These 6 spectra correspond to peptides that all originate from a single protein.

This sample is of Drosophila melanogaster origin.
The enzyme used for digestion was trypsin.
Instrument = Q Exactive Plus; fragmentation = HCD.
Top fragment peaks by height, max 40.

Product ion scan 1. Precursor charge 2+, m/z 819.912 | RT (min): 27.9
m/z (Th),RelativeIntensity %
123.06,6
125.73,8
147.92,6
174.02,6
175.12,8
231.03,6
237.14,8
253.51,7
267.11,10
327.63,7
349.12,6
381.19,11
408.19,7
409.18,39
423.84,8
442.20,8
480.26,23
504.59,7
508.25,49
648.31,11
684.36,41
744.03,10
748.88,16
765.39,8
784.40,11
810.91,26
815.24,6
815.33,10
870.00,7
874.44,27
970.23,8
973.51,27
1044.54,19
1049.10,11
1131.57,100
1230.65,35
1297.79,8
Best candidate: AAEHVSAVNAEEKQR 0.99
Ions assigned:
y1 175.12
int HV 237.14
int EH 267.11
a4 381.19
b4 409.18
a5 480.26
b5 508.25
b7-H2O 648.31
y12++ 684.36
y13++ 748.88
b8 765.39
y14++ 784.40
p-H2O++ 810.91
y7 874.44
y8 973.51
y9 1044.54
y10 1131.57
y11 1230.65

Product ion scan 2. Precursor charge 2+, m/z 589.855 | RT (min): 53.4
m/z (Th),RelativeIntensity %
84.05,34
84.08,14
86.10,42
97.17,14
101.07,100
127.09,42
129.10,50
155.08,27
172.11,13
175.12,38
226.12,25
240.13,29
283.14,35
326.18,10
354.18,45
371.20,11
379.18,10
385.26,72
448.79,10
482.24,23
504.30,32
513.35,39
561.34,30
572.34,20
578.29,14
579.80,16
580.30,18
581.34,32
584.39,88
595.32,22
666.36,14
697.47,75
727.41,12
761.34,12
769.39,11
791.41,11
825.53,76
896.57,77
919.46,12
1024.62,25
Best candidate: GPQAQIAKPIR 0.99
Ions assigned:
imm Q-NH3 84.05
imm K-NH3 84.08
imm L/I 86.10
imm Q 101.07
a2 127.09
b2 155.08
y1 175.12
int PQ 226.12
b3 283.14
a4 326.18
b4 354.18
y3 385.26
y8++ 448.79
b5 482.24
y9-NH3++ 504.30
y4 513.35
y10++ 561.34
b6-NH3 578.29
p-NH3++ 581.34
y5 584.39
b6 595.32
b7 666.36
y6 697.47
y7 825.53
y8 896.57
y9 1024.62

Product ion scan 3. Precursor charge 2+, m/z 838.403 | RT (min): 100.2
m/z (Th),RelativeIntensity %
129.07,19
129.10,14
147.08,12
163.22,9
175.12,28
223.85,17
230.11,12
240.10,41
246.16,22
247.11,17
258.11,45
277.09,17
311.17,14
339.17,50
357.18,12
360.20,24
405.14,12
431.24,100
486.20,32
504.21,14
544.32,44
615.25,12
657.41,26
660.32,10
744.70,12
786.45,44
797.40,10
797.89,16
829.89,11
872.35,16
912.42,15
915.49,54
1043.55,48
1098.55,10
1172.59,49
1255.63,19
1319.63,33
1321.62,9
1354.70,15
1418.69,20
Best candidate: EQVM[Oxidation]EQEELIANAR 0.99
Ions assigned:
y1 175.12
a2 230.11
b2-H2O 240.10
y2 246.16
int VM[Oxidation] 247.11
b2 258.11
int M[Oxidation]E 277.09
b3-H2O 339.17
b3 357.18
y3 360.20
int M[Oxidation]EQ 405.14
y4 431.24
b4-H2O 486.20
b4 504.21
y5 544.32
b5-H2O 615.25
y6 657.41
y11++ 660.32
y7 786.45
p-NH3++ 829.89
b7-H2O 872.35
y8 915.49
y9 1043.55
y10 1172.59
y11-CH4SO 1255.63
y11 1319.63
y12-CH4SO 1354.70
y12 1418.69

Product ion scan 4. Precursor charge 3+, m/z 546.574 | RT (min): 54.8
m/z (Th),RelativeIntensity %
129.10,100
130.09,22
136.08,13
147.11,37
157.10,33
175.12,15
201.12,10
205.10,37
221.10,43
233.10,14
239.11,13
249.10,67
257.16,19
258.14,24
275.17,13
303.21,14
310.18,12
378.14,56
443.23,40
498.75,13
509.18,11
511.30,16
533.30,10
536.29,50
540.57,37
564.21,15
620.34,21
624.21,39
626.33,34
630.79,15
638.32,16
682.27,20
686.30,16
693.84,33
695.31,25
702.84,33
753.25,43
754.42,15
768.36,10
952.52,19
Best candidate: [Gln->pyro-Glu]-QHEMDEMKDVHQK 0.99
Ions assigned:
y1-H2O 129.10
y1-NH3 130.09
y1 147.11
a2 221.10
b2 249.10
y2-H2O 257.16
y2-NH3 258.14
y2 275.17
b3 378.14
y7++ 443.23
y8-H2O++ 498.75
b4 509.18
y4 511.30
p-H2O+++ 540.57
b9++ 564.21
b5 624.21
y5 626.33
y10++ 630.79
b11++ 682.27
y11-H2O++ 686.30
y11++ 695.31
b6 753.25
y6 754.42

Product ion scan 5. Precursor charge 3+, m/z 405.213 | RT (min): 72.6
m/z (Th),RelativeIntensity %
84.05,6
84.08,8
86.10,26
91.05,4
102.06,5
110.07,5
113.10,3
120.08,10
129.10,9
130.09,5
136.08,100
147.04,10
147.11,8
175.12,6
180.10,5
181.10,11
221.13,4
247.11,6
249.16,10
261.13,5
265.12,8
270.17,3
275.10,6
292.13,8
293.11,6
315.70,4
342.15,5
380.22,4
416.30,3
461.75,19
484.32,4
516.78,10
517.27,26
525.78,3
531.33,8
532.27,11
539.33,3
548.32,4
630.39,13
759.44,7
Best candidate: YQYEVDRIK 0.99
Ions assigned:
imm E-H2O 84.05
imm K-NH3 84.08
imm L/I 86.10
imm E 102.06
y1-H2O 129.10
y1-NH3 130.09
imm Y 136.08
y1 147.11
int YE-CO 265.12
b2-NH3 275.10
b2 292.13
int YE 293.11
y5++ 315.70
y6++ 380.22
y3 416.30
y7++ 461.75
y8-H2O++ 516.78
y8-NH3++ 517.27
y8++ 525.78
y4 531.33
y5 630.39
y6 759.44

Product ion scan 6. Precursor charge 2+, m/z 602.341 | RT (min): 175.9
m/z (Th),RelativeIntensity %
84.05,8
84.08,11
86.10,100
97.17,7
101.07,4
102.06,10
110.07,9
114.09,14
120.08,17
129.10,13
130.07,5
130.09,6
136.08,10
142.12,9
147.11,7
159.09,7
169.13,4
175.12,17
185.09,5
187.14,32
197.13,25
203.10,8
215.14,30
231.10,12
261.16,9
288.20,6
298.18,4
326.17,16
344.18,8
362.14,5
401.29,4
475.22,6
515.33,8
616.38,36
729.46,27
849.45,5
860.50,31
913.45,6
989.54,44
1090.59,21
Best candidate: ITEMLTNLLR 0.99
Ions assigned:
imm E-H2O 84.05
imm L/I 86.10
imm E 102.06
y1 175.12
a2 187.14
b2-H2O 197.13
int TE-CO 203.10
b2 215.14
int TE 231.10
y2 288.20
b3-H2O 326.17
b3 344.18
int TEM 362.14
y3 401.29
b4 475.22
y4 515.33
y5 616.38
y6 729.46
y7 860.50
y8 989.54
y9 1090.59

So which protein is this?
Kinesin heavy chain (Khc, P17210).

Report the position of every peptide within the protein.
EQVMEQEELIANAR (467-480), ITEMLTNLLR (567-576), AAEHVSAVNAEEKQR (700-714), QHEMDEMKDVHQK (748-760), YQYEVDRIK (917-925), GPQAQIAKPIR (937-947).

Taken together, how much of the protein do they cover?
Covered residues: 72/975 (7%).